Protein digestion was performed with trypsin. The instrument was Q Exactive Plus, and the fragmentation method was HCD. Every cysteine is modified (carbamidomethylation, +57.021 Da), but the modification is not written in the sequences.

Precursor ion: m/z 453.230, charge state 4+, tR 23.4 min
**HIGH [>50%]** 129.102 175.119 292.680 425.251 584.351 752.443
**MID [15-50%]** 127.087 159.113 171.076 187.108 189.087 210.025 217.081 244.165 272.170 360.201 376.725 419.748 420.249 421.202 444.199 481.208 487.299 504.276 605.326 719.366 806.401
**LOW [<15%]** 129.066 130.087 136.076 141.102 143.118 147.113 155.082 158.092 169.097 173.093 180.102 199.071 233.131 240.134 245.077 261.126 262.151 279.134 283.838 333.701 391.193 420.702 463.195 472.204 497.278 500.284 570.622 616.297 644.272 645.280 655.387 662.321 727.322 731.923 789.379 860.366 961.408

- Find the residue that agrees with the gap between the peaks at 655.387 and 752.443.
  The gap comes to 97.056. The residue that fits is proline (P), residue mass 97.053.

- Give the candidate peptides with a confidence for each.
  TDEKVDESGPPAPSKPR
Estimated probability: 0.99

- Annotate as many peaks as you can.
  175.119: y1 +R, 272.170: y2 +P, 487.299: y4 +SK, 584.351: y5 +P, 292.680: y5++, 655.387: y6 +A, 752.443: y7 +P, 376.725: y7++, 425.251: y8++ +P, 283.838: y8+++, 497.278: y10++ +SG, 217.081: b2 +TD, 961.408: b9, 481.208: b9++, 158.092: y1-NH3, 199.071: b2-H2O, 472.204: b9-H2O++, 189.087: a2, 127.087: internal GP-CO, 141.102: internal PA-CO, 155.082: internal GP, 169.097: internal PA, 245.077: internal DE

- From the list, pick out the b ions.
  b2 and b9.

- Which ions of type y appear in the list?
  y1, y2, y4, y5, y6, y7, y8 and y10.

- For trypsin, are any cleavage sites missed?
  The peptide has 1, after K4.

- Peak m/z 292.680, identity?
  At m/z 292.680: y5++, corresponding to the last 5 residues (PSKPR), charge 2+.